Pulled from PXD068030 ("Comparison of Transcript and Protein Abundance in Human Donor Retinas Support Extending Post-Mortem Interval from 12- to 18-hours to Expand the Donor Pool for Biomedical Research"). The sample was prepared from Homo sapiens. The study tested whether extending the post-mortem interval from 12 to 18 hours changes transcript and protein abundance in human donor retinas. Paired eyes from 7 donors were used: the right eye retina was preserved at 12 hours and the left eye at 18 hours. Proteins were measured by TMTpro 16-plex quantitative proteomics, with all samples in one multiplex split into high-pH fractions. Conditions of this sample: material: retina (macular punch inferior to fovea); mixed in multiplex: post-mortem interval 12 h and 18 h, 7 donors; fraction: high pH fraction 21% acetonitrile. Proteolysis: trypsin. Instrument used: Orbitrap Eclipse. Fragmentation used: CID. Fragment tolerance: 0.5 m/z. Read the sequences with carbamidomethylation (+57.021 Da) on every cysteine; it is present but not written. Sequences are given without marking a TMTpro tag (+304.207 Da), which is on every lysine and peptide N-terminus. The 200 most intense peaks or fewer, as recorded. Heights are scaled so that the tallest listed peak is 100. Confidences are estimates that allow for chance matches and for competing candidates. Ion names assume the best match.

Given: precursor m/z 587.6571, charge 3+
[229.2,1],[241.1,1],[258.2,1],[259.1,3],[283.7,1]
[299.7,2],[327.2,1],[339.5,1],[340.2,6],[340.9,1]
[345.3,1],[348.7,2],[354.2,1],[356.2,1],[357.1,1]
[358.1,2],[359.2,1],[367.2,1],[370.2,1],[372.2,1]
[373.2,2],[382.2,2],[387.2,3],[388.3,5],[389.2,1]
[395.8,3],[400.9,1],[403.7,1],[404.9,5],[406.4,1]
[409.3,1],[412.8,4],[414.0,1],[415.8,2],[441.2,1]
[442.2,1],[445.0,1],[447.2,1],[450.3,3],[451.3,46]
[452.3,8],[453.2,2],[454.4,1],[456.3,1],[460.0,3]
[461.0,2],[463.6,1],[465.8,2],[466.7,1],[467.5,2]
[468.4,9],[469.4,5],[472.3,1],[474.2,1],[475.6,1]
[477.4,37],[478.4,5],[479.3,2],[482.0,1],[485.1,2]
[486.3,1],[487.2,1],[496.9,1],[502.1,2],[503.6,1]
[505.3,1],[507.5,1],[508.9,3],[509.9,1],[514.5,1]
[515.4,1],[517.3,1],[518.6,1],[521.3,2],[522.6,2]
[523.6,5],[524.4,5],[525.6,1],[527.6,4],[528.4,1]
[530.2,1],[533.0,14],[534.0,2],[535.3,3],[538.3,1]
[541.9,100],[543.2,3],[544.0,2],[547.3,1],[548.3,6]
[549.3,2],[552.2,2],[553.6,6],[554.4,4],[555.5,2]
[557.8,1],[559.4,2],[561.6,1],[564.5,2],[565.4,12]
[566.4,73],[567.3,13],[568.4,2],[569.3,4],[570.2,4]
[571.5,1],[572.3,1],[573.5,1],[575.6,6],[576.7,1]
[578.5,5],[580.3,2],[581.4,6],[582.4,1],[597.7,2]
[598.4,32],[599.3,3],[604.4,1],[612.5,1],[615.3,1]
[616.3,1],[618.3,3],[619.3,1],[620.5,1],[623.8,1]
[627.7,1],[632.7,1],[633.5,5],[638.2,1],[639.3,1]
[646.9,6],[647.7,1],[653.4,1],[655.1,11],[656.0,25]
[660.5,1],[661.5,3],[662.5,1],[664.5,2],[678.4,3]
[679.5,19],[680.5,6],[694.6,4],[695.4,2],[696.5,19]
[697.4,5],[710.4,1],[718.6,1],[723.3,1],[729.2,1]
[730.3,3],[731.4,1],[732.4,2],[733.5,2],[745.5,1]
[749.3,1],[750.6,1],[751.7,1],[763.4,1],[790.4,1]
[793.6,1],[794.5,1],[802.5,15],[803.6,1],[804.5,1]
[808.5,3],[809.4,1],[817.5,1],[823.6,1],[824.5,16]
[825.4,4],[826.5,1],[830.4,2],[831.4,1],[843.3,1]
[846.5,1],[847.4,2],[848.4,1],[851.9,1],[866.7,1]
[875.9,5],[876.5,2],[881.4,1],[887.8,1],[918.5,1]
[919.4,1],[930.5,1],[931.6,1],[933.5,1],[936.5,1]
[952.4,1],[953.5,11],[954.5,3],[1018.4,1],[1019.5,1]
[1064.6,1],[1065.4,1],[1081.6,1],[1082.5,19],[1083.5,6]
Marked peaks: y1 +K = 451.3, y2 +N(+0.98) = 566.4, y3 +L = 679.5, y4 +E = 808.5, y4^2 = 404.9, b2 +YI = 581.4, b3 +D = 696.5, b4 +Q = 824.5, b4^2 = 412.8, b5 +E = 953.5, b5^2 = 477.4, b6 +E = 1082.5, b6^2 = 541.9, b7^2 +L = 598.4, b8^2 +N(+0.98) = 656.0, y2-H2O = 548.3, y3-H2O = 661.5, b3-H2O = 678.4, b6-H2O^2 = 533.0, b1 or b5-H2O^2 = 468.4, y1 iso1 = 452.3, y2-H2O iso1 = 549.3, y2 iso1 = 567.3, b2 iso1 = 582.4, y3-H2O iso1 = 662.5, y3 iso1 = 680.5, b3 iso1 = 697.4, y4 iso1 = 809.4, b4 iso1 = 825.4, b5 iso1 = 954.5, b6 iso1 = 1083.5
ID: YIDQEELN(+0.98)K, probability 99%
Monoisotopic mass: 1759.9489 Da | Precursor error: +0.3 ppm | Explained intensity: 61% | Backbone bonds with an ion: 7 of 8